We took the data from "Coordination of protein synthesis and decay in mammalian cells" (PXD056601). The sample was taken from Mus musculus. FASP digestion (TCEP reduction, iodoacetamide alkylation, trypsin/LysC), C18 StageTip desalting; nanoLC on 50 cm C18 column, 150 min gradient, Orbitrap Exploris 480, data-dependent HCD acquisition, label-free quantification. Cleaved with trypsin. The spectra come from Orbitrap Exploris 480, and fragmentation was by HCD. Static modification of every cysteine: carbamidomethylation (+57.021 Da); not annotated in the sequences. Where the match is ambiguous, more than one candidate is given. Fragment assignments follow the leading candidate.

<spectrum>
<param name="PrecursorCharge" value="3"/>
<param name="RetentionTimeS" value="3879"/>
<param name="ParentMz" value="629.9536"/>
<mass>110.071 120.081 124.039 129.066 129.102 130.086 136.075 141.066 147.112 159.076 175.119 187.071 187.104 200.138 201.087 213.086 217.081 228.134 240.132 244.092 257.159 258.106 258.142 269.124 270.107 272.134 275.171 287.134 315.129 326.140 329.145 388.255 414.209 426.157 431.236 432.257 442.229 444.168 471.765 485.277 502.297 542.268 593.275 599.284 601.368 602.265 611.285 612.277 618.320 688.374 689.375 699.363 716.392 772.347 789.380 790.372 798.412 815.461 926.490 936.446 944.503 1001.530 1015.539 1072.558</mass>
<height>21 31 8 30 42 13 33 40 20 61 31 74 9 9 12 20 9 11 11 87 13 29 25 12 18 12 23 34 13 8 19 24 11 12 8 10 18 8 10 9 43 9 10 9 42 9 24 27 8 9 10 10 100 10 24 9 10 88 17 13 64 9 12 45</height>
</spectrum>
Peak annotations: 175.119 = y1, 432.257 = y3, 618.320 = y5, 789.380 = y7, 936.446 = y8, 217.081 = b2, 287.134 = y2-NH3, 772.347 = y7-NH3, 120.081 = imm F, 136.075 = imm Y
Rank 1: ESEKEWYFGNADKER
Confidence: highly likely
Chemical formula: C83H118N22O29; Calculated mass: 1886.8435 Da; Explained intensity: 14%; Backbone bonds with an ion: 6 of 14; Taxon: Mus musculus; Residues whose order the peaks leave open: E1-S2, E3-Y7, G9-N10, A11-D12, K13-E14
Probably co-isolated: GEGAEVDVNLQK, 2+, precursor 629.82. Ions: 147.112 = y1, 187.071 = b2, 244.092 = b3, 275.171 = y2, 315.129 = b4, 388.255 = y3, 502.297 = y4, 601.368 = y5, 716.392 = y6, 815.461 = y7, 944.503 = y8, 1015.539 = y9, 1072.558 = y10